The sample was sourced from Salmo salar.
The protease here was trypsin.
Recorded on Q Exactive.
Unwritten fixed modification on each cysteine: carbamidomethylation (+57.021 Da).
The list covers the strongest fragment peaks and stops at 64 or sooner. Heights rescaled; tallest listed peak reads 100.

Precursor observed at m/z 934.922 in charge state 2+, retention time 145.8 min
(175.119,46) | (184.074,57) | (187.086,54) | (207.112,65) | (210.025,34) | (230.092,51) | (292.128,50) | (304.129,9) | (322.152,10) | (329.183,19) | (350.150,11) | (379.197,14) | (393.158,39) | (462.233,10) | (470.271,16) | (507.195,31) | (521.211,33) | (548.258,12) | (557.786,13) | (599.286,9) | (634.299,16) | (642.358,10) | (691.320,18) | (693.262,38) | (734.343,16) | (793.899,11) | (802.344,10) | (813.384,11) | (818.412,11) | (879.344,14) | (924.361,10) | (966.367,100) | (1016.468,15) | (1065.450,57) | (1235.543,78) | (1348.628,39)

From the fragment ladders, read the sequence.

The precursor appears at m/z 934.922 with charge 2+; its neutral mass is 1867.829 Da.

For the y series, read from the C-terminus and start from water plus a proton (19.018):
y1 175.119: +156.101 = R
y 507.195: +332.076 = an unread stretch
y 693.262: +186.067 = a gap that may be W, or A + D, or E + G (this step gives no order)
y 879.344: +186.082 = W
y 966.367: +87.023 = S
y 1065.450: +99.083 = V
y 1235.543: +170.093 = a gap that may be A + V, or G + L/I (this step gives no order)
y 1348.628: +113.085 = L/I
From the last y ion up to MH+: 520.21 = an unread stretch

For the b series, read from the N-terminus and start from a proton (1.007):
b 230.092: +229.085 = a gap that may be D + N (this step gives no order)
b 393.158: +163.066 = Y
b 521.211: +128.053 = Q
b 634.299: +113.088 = L/I
b 691.320: +57.021 = G

From b 691.320, y 1065.450 and the neutral mass: 113.07 = L/I

From these steps alone: [gap 229.085]YQLGLVSW[gap 186.067][gap 332.076]R. L is written for L/I.

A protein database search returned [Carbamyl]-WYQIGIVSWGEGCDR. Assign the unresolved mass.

229.085: [Carbamyl]-W, 229.085 by calculation
186.067: GE, 186.064 by calculation
332.076: GC[Carbamidomethyl]D, 332.079 by calculation
Whole peptide: calculated 1867.831 Da, measured 1867.829.

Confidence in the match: 0.90
Assignments:
966.367  y8
1235.543  y11
1065.450  y9
230.092  b1
292.128  YQ internal
175.119  y1
1348.628  y12
393.158  b2
693.262  y6
521.211  b3
507.195  y4
691.320  b5
634.299  b4
879.344  y7
462.233  YQIG internal